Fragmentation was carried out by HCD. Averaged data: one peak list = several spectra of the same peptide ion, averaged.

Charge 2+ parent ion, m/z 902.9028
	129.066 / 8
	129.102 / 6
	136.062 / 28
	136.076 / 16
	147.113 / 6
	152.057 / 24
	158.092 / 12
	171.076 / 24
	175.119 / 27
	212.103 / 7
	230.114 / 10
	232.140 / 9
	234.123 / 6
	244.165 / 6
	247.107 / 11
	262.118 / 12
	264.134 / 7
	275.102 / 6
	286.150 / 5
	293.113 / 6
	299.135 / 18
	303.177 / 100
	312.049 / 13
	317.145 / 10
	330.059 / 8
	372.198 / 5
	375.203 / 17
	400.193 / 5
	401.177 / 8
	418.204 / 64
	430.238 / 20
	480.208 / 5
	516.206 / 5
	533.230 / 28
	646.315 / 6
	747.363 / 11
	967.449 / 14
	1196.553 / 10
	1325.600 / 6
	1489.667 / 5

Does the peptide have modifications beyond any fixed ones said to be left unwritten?
Yes. What should be reported: deamidation on N12 and deamidation on N13.

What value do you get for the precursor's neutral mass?
Using (m/z − 1.00728) × 2, the mass is 1803.791 Da.

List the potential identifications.
STQYETQGYTIN[+0.9840]N[+0.9840]AGR, probability 99%

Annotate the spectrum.
y1 (175.119) | y2 (232.140) | y3 (303.177) | y4 (418.204) | y5 (533.230) | y6 (646.315) | y7 (747.363) | y9 (967.449) | y11 (1196.553) | y12 (1325.600) | b3 (317.145) | b4 (480.208) | y1-NH3 (158.092) | y3-NH3 (286.150) | y4-H2O (400.193) | y4-NH3 (401.177) | y5-NH3 (516.206) | b2-H2O (171.076) | b3-H2O (299.135) | int(AG) (129.066) | int(TQ-H2O) (212.103) | int(TQ) (230.114) | int(YE-H2O) (275.102) | int(YE) (293.113) | Imm-Y (136.076)

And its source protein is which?
Hydrogenase-1 large chain (hyaB, P0ACD8), residues 2 to 17.

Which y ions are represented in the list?
y1, y2, y3, y4, y5, y6, y7, y9, y11 and y12.

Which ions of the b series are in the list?
b3 and b4.

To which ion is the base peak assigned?
That's y3 at m/z 303.177, in other words the last 3 residues (AGR), charge 1+.